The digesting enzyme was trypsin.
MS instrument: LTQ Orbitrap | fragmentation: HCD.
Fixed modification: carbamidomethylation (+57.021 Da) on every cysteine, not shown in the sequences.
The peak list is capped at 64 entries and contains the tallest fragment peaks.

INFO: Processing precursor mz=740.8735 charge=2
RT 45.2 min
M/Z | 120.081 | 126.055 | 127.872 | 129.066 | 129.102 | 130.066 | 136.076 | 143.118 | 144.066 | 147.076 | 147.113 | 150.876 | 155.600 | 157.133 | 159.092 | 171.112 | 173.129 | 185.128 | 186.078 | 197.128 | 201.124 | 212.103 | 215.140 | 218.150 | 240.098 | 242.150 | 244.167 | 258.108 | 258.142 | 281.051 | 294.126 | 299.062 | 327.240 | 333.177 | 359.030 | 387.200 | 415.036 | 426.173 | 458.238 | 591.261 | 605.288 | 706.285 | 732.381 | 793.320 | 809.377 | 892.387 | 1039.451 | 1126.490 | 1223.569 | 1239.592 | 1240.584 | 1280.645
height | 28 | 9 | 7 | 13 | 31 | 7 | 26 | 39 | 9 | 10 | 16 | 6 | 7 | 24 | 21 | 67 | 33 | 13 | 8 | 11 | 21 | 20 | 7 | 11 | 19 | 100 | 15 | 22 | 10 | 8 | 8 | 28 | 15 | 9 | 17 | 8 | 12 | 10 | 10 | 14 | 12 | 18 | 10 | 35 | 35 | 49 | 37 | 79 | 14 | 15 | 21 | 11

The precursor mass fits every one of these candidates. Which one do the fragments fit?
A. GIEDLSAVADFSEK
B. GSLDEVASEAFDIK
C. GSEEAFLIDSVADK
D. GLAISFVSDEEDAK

D, GLAISFVSDEEDAK.

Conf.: 90%
Peak annotations:
147.113,y_1
218.150,y_2
333.177,y_3
591.261,y_5
706.285,y_6
793.320,y_7
892.387,y_8
1039.451,y_9
1126.490,y_10
171.112,b_2
242.150,b_3
129.102,y_1-H2O
201.124,y_2-NH3
143.118,a_2
157.133,internal-LA-CO
185.128,internal-LA
120.081,immonium F